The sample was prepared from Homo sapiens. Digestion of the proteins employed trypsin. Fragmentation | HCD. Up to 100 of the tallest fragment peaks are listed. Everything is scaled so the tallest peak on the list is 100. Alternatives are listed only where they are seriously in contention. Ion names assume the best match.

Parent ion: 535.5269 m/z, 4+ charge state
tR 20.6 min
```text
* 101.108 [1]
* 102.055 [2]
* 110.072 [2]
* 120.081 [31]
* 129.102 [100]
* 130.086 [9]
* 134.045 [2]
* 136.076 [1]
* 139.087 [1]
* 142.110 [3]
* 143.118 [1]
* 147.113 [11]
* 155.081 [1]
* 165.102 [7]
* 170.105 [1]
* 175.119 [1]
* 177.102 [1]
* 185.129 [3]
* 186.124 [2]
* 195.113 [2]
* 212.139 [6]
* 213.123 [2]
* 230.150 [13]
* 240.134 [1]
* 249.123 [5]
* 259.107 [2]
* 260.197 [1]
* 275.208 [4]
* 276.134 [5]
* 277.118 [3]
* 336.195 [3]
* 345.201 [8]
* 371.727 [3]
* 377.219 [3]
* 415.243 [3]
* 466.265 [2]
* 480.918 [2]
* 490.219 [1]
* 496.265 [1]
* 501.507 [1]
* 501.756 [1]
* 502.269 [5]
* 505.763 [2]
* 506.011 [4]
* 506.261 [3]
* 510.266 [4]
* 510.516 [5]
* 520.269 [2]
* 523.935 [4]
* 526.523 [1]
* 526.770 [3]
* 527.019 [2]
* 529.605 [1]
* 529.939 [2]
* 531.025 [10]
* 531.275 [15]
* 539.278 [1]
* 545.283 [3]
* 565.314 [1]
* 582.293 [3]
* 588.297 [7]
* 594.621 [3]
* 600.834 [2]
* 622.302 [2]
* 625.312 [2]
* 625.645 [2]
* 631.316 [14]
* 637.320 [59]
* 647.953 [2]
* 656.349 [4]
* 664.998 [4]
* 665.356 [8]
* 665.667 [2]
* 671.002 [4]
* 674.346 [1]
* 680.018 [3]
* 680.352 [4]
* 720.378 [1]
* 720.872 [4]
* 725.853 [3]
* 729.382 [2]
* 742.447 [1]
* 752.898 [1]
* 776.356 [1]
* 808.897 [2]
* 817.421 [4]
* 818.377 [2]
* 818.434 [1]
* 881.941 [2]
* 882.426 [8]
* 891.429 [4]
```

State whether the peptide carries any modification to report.
Modified: yes (carbamidomethylation on C6).

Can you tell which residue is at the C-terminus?
K, that is, lysine.

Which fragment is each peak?
y1 +K 147.113, y2 +K 275.208, y5²⁺ +ERE 345.201, y6 +E 818.434, y7²⁺ +I 466.265, y11²⁺ 752.898, y11³⁺ 502.269, y12²⁺ +E 817.421, y12³⁺ 545.283, y13²⁺ +E 881.941, y13³⁺ 588.297, y14³⁺ +F 637.320, y15³⁺ +K 680.018, y15⁴⁺ 510.266, b2 +TK 230.150, b3 +F 377.219, b4 +E 506.261, b11²⁺ 725.853, b14³⁺ +ERE 622.302, b15³⁺ +K 664.998, y1-H2O 129.102, y1-NH3 130.086, y5-H2O²⁺ 336.195, b2-H2O 212.139, b2-NH3 213.123, precursor-H2O⁴⁺ 531.025, precursor-NH3⁴⁺ 531.275, int. FE-CO 249.123, int. FE-H2O 259.107, int. FE 277.118, imm. K 101.108, imm. E 102.055, imm. F 120.081, y15⁴⁺ M+1 510.516, y15³⁺ M+1 680.352

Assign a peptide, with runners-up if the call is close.
TKFEEC(+57.02)RKEIEEREKK, very strong